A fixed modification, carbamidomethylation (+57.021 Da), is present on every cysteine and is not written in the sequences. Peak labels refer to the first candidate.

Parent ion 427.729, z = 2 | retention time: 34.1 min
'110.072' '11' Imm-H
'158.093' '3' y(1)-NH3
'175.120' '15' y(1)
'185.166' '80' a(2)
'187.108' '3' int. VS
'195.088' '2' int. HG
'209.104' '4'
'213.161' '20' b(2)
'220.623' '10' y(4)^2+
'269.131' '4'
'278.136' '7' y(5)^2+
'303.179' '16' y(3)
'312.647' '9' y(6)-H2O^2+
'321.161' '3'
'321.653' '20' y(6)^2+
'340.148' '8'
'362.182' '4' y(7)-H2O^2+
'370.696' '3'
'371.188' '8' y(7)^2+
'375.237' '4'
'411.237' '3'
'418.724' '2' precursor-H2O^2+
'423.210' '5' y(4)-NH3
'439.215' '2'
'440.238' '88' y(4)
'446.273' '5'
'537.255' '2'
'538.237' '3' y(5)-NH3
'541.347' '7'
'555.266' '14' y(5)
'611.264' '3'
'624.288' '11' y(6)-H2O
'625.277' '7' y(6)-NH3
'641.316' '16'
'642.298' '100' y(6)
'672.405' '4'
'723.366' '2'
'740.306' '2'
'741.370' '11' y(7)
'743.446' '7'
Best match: LVSN[+0.9840]HGAR (secure)
Modifications: deamidation on N4 | Elemental formula: C35H59N13O12 | Calculated monoisotopic mass: 853.4406 Da | From protein: 2-Hydroxyacid oxidase 1 (HAO1, Q9UJM8) | Position in protein: 256-263 | Measured neutral mass: 853.443 Da | Residues whose order the peaks leave open: G6-A7

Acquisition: The material is from Homo sapiens. Frag. method: HCD.